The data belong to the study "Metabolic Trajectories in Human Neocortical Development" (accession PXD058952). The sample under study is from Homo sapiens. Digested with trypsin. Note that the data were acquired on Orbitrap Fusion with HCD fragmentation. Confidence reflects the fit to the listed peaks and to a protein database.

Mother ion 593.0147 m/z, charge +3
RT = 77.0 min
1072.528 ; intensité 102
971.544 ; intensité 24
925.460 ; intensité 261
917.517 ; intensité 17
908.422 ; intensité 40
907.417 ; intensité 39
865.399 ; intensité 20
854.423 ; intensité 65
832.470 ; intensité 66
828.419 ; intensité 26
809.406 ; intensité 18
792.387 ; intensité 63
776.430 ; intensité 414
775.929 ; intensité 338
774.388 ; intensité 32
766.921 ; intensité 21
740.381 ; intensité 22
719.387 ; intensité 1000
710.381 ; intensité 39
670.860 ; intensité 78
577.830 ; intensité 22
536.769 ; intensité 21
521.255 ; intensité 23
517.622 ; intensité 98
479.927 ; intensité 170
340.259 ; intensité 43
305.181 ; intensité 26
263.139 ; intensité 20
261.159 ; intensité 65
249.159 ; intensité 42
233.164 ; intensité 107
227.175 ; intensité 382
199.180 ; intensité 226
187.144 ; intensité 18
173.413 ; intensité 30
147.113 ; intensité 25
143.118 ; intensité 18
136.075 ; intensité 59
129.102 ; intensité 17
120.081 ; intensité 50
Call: LLLPGELAK[Methyl]HAVSEGTK (probable, 85%)
Modifications: methylation on K9
Chemical formula: C80H137N21O24
Calculated mass: 1776.0145 Da
Precursor error: +4.3 ppm
Share of listed intensity explained: 73%
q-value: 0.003
Measured neutral mass: 1776.022 Da
Order taken from the database: G5-E6, L7-K9, H10-V12, S13-E14, G15-T16
Assigned peaks: {"y1 +K": 147.113, "y3 +GT": 305.181, "y5 +SE": 521.255, "y8 +HAV": 828.419, "y11++ +LAK[Methyl]": 577.830, "y13++ +GE": 670.860, "y14++ +P": 719.387, "y14+++": 479.927, "y15++ +L": 775.929, "y15+++": 517.622, "y16++ +L": 832.470, "b2 +LL": 227.175, "b3 +L": 340.259, "y1-H2O": 129.102, "y14-H2O++": 710.381, "y15-H2O++": 766.921, "a2": 199.180, "y15++ isotope": 776.430}